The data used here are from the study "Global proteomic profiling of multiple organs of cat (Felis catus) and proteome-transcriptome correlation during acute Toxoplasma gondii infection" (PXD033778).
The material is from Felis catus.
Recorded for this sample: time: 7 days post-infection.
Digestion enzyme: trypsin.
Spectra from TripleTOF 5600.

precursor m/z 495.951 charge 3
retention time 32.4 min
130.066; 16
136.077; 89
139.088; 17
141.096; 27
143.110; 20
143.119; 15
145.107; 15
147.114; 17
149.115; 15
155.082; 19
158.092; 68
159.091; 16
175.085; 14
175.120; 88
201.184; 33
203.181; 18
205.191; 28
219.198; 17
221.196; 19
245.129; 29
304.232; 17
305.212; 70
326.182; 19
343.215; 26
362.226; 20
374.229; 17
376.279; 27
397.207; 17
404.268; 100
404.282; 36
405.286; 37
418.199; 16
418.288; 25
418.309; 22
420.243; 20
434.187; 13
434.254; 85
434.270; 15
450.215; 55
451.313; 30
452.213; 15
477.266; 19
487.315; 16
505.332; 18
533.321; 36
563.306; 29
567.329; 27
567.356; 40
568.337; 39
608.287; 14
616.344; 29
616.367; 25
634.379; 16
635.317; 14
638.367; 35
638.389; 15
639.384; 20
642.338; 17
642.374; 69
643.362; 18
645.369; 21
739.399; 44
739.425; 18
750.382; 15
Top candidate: [+304.2054]-EVTIPGLEPAR
Chance of being right: 0.99
Backbone bonds with an ion: 6 of 10
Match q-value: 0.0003
From protein: Tenascin XB (TNXB, A0ABI7YZP1)
Residues: 1782-1792
Neutral mass: 1484.831 Da
Order not shown by the fragments: P5-E8, P9-A10
Ion assignments:
175.120 → y1
434.254 → b1
305.212 → intact tag
158.092 → y1-NH3
739.399 → y7
533.321 → b2
567.329 → y5-H2O
343.215 → y3
616.367 → b3-H2O
326.182 → y3-NH3
477.266 → y9++
505.332 → a2
397.207 → int(PGLE)
634.379 → b3